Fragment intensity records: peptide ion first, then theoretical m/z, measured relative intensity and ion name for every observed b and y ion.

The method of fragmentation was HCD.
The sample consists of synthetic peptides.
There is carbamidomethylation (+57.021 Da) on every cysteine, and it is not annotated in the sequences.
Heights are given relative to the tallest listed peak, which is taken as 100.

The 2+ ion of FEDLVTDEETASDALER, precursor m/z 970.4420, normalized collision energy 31
175.119 [62.9][y1] 277.118 [41.1][b2]
304.162 [7.2][y2] 392.145 [100.0][b3]
417.246 [3.2][y3] 488.283 [23.9][y4]
505.229 [30.2][b4] 603.310 [20.7][y5]
604.298 [12.1][b5] 690.342 [13.2][y6]
705.345 [5.4][b6] 761.379 [13.2][y7]
820.372 [1.4][b7] 862.427 [16.1][y8]
949.415 [1.1][b8] 991.469 [14.0][y9]
1120.512 [4.7][y10] 1179.505 [4.7][b10]
1235.539 [21.0][y11] 1336.586 [55.8][y12]
1337.574 [77.1][b12] 1435.655 [1.1][y13]
1523.638 [1.1][b14] 1548.739 [13.6][y14]

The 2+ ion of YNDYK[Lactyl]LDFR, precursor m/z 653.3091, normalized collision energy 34
175.119 [15.2][y1] 278.114 [20.2][b2]
322.187 [100.0][y2] 375.711 [1.7][y5(2+)]
393.140 [22.9][b3] 437.214 [17.6][y3]
457.243 [1.9][y6(2+)] 550.298 [29.3][y4]
556.204 [1.6][b4] 750.414 [45.6][y5]
913.478 [45.2][y6] 1028.505 [56.5][y7]
1142.548 [27.2][y8]

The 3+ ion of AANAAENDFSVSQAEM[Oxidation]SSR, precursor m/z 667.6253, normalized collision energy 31
143.081 [32.4][b2] 175.119 [100.0][y1]
257.124 [30.8][b3] 262.151 [13.2][y2]
328.162 [28.4][b4] 348.653 [2.9][y6(2+)]
349.183 [18.7][y3] 399.199 [23.9][b5]
456.198 [6.9][y8(2+)] 496.218 [33.7][y4]
505.732 [6.2][y9(2+)] 528.241 [7.9][b6]
625.261 [36.9][y5] 642.284 [5.7][b7]
696.298 [56.4][y6] 757.311 [21.1][b8]
824.357 [4.9][y7] 911.389 [59.0][y8]
991.412 [3.1][b10] 1010.457 [12.9][y9]
1097.489 [4.0][y10]

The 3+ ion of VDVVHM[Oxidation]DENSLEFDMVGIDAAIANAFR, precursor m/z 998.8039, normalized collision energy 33
175.119 [20.1][y1] 215.103 [3.4][b2]
314.171 [3.9][b3] 322.187 [6.8][y2]
393.224 [4.6][y3] 507.267 [13.1][y4]
550.298 [4.6][b5] 571.743 [12.4][b10(2+)]
578.305 [26.0][y5] 691.389 [23.4][y6]
692.806 [13.6][b12(2+)] 762.426 [23.9][y7]
812.361 [3.3][b7] 823.854 [10.2][b14(2+)]
833.463 [32.9][y8] 889.374 [3.0][b15(2+)]
941.403 [9.8][b8] 948.490 [54.6][y9]
1055.446 [10.9][b9] 1061.574 [13.4][y10]
1118.595 [100.0][y11] 1142.478 [18.7][b10]
1217.664 [19.2][y12] 1255.562 [8.4][b11]
1348.704 [5.2][y13] 1384.605 [12.8][b12]
1463.731 [4.4][y14] 1646.700 [3.6][b14]

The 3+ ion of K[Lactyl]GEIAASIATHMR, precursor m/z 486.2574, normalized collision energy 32
175.119 [63.7][y1] 222.113 [6.7][y3(2+)]
272.637 [3.9][y4(2+)] 306.159 [10.7][y2]
308.155 [28.4][y5(2+)] 321.676 [2.1][b6(2+)]
364.697 [13.5][y6(2+)] 365.193 [9.1][b7(2+)]
387.187 [40.3][b3] 408.213 [7.9][y7(2+)]
443.218 [14.4][y3] 443.732 [9.4][y8(2+)]
479.250 [12.3][y9(2+)] 500.271 [9.5][b4]
535.792 [5.2][y10(2+)] 544.266 [33.7][y4]
571.309 [9.0][b5] 615.303 [100.0][y5]
628.824 [9.7][y12(2+)] 642.346 [16.8][b6]
728.387 [15.1][y6] 729.378 [32.8][b7]
815.419 [17.3][y7] 842.462 [0.7][b8]
886.456 [9.7][y8] 957.493 [18.8][y9]